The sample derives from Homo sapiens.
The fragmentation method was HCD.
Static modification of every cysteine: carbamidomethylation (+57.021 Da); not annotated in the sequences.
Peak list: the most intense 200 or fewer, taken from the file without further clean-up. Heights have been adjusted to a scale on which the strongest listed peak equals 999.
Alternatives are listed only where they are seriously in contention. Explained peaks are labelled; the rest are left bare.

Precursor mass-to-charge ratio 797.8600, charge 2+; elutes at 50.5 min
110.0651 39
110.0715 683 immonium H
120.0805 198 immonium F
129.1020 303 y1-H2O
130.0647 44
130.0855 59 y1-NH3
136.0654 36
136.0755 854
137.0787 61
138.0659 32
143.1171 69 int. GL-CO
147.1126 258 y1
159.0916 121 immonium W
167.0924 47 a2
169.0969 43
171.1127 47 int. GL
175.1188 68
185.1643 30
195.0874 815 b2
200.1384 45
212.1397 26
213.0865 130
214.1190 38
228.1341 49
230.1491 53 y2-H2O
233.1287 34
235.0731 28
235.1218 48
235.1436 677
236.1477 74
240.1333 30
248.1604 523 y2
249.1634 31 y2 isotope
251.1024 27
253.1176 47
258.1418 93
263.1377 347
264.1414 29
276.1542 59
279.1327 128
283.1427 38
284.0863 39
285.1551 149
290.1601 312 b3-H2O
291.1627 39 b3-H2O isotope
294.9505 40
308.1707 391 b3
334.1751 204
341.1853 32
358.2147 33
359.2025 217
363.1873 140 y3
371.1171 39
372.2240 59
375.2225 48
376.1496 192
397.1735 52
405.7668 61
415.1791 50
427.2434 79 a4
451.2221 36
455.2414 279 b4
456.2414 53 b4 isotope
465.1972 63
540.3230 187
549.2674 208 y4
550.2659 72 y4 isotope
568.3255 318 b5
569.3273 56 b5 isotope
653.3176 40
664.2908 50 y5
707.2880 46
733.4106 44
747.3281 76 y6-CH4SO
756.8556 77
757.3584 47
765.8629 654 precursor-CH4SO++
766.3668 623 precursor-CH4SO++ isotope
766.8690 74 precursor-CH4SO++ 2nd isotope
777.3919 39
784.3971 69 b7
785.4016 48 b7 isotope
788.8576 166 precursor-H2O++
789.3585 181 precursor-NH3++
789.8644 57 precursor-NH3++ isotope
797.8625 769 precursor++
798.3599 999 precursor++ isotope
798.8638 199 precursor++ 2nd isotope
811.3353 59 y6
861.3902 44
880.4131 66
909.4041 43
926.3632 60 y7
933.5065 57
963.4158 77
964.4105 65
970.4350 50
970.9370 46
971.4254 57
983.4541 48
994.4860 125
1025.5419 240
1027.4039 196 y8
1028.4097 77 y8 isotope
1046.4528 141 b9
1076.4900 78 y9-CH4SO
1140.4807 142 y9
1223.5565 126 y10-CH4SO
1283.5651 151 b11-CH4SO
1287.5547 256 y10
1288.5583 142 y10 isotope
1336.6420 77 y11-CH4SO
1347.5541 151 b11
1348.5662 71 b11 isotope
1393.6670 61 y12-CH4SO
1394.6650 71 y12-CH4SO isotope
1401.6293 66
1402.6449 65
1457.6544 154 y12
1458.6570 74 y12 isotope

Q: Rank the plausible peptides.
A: HGLFITDM(+15.99)DWDTK
Est. probability: 99%

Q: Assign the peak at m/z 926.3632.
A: Peak at m/z 926.3632, assigned y7: the last 7 residues (DMDWDTK), charge 1+.

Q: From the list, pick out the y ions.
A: y1, y2, y3, y4, y5, y6, y7, y8, y9, y10 and y12.

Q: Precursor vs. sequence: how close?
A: Theory gives m/z 797.8639; the error is then -4.9 ppm.